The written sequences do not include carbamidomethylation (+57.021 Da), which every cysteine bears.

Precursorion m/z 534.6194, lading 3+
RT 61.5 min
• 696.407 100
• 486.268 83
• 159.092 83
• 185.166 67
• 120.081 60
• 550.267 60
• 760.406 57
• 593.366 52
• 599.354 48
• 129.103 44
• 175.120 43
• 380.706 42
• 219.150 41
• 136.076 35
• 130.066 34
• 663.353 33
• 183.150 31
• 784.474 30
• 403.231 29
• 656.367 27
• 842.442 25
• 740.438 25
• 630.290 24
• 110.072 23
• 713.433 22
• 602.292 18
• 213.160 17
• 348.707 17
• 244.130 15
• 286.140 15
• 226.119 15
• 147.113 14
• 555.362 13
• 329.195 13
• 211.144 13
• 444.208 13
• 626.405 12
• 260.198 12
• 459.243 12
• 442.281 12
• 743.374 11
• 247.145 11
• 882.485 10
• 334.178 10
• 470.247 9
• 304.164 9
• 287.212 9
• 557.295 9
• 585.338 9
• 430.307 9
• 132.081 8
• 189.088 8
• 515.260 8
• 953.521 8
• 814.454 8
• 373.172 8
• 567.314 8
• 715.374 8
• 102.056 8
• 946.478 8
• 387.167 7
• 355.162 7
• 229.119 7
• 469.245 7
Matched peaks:
- y6-CH4SO, 696.41
- y4-CH4SO, 486.27
- immonium W, 159.09
- a2, 185.17
- y4, 550.27
- y6, 760.41
- y5-CH4SO, 599.35
- y1, 175.12
- y6++, 380.71
- y5, 663.35
- y3, 403.23
- b6, 656.37
- b7, 842.44
- b2, 213.16
- y6-CH4SO++, 348.71
- int DKEA, 444.21
- y6-NH3, 743.37
- y7-CH4SO, 882.49
- b8++, 470.25
- y2, 304.16
- int KEAW, 515.26
- y8-CH4SO, 953.52
- a7, 814.45
- int DKE, 373.17
- b5-H2O, 567.31
- immonium E, 102.06
- y7, 946.48
- int EAW, 387.17
- int DKE-H2O, 355.16
Match: VLDKEAWPLM(+15.99)VER [high, 99%]
Modified residues: oxidation on M10 | Molecular formula: C72H116N18O21S | Error: +5.0 ppm | Intensity explained: 56% | Backbone bonds with an ion: 8 of 12 | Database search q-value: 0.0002 | Measured neutral mass: 1600.836 Da | Residues the ladder does not order: V1-L2, D3-A6

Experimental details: Digestion enzyme: trypsin. The fragmentation method was HCD, and the measurements were made on Q Exactive HF.